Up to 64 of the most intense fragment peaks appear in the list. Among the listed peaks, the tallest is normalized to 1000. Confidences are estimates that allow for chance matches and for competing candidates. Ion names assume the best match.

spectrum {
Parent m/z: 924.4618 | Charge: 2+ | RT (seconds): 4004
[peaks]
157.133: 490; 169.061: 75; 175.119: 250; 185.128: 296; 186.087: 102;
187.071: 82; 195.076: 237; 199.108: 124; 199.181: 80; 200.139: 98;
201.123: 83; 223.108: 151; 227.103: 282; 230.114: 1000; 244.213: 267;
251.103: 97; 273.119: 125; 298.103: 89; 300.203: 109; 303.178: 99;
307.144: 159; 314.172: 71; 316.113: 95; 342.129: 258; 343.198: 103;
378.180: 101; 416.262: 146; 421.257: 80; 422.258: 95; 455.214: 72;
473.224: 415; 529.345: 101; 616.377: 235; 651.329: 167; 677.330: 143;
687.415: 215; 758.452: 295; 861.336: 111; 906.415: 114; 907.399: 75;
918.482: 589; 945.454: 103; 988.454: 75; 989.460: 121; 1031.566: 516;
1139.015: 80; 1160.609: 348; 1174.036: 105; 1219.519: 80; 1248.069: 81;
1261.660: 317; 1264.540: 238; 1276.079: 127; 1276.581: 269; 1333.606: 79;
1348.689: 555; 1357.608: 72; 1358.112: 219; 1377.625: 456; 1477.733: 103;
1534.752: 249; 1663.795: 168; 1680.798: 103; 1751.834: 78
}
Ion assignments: 230.114: int. AAS, 918.482: y_8, 1348.689: y_12, 1031.566: y_9, 157.133: a_2, 1160.609: y_10, 1261.660: y_11, 185.128: b_2, 758.452: y_7, 175.119: y_1, 1534.752: y_14, 616.377: y_5, 687.415: y_6, 1663.795: y_15, 416.262: y_3, 343.198: int. AASL, 1477.733: y_13, 529.345: y_4, 303.178: y_2, 316.113: int. EGE, 298.103: int. EGE-H2O, 201.123: int. SL, 187.071: int. EG, 169.061: int. EG-H2O, 314.172: b_3
Top candidate: AIEGESTELC[Carbamidomethyl]AASLLQR (prob. 99%)
Mods: carbamidomethylation on C10
Molecular formula: C76H130N22O29S
Calculated monoisotopic mass: 1846.9095 Da
Backbone bonds with an ion: 15 of 16
Protein match: Glucosamine-6-phosphate isomerase, putative (EHI_174640, C4LZK9)
Species: Entamoeba histolytica
Measured neutral mass: 1846.909 Da

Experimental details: The biological material was derived from Entamoeba histolytica HM-1:IMSS. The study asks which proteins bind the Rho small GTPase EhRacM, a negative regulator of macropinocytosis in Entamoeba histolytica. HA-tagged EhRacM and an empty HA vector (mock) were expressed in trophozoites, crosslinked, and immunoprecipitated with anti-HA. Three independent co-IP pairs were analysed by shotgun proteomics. Sample conditions: strain: HM-1:IMSS; material: trophozoites; genotype: empty vector (pEhEx-HA mock); treatment: DSP crosslinking; medium: BIS medium; extract: anti-HA co-immunoprecipitation eluate. Protein digestion was performed with trypsin. Note that the instrument was Orbitrap Fusion Lumos.